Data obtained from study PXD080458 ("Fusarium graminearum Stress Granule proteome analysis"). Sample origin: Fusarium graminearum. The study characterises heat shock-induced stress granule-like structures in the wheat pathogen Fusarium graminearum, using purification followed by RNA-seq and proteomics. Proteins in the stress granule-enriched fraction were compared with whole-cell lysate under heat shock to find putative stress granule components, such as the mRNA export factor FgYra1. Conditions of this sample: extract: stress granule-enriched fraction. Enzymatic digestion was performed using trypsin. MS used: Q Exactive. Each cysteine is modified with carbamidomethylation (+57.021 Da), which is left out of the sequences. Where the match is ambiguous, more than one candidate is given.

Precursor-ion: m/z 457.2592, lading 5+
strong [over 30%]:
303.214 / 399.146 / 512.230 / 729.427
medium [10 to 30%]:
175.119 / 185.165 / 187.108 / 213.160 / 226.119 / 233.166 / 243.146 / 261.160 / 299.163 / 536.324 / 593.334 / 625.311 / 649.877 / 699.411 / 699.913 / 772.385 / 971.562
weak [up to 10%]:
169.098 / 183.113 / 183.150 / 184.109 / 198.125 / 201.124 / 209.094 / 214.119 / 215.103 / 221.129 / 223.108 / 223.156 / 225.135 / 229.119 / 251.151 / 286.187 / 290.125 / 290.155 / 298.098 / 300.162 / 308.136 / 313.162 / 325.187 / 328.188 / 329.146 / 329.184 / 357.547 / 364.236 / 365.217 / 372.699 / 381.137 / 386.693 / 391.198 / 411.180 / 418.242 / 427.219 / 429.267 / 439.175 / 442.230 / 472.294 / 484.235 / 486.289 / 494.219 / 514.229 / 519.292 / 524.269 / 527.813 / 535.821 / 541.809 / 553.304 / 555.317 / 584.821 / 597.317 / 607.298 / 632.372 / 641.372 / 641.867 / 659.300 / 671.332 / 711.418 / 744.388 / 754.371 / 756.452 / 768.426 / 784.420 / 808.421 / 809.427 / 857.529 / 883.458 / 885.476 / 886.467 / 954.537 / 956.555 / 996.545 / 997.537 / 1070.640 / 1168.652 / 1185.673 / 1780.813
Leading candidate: TCHLIFIVLDVNKPLTDKR (0.99)
Modifications: only the fixed ones
Chemical formula: C103H172N28O28S
Bonds covered: 16 of 18
Protein: Ribosome-interacting GTPase 1 (FUG_LOCUS122124, A0A4E9D638)
Species: Gibberella zeae
Residues whose order the peaks leave open: T1-H3
Fragment ions: y1 at 175.119 | y2 at 303.214 | y3 at 418.242 | y4 at 519.292 | y5 at 632.372 | y6 at 729.427 | y6++ at 365.217 | y7 at 857.529 | y7++ at 429.267 | y8 at 971.562 | y8++ at 486.289 | y9 at 1070.640 | y9++ at 535.821 | y9+++ at 357.547 | y10 at 1185.673 | y10++ at 593.334 | y11++ at 649.877 | y12++ at 699.411 | b3 at 399.146 | b4 at 512.230 | b5 at 625.311 | b5++ at 313.162 | b6 at 772.385 | b6++ at 386.693 | b7 at 885.476 | y2-NH3 at 286.187 | y6-H2O at 711.418 | y8-NH3 at 954.537 | y10-NH3 at 1168.652 | y10-NH3++ at 584.821 | y11-NH3++ at 641.372 | b3-H2O at 381.137 | b4-H2O at 494.219 | b5-H2O at 607.298 | b6-H2O at 754.371 | b13-H2O++ at 768.426 | a4 at 484.235 | a5 at 597.317 | a6 at 744.388 | internal IV-CO at 185.165 | internal DV-CO at 187.108 | internal LD-CO at 201.124 | internal IV at 213.160 | internal VN at 214.119 | internal DV at 215.103 | internal HL-CO at 223.156 | internal LD at 229.119 | internal IF-CO at 233.166 | internal NK at 243.146 | internal HL at 251.151 | internal IF at 261.160 | internal CH at 298.098 | internal VLD at 328.188 | internal DVN at 329.146 | internal HLI at 364.236 | internal CHL at 411.180 | internal PLTD at 427.219 | internal LDVN at 442.230 | internal CHLI at 524.269 | internal PLTDK at 555.317 | y12++ iso1 at 699.913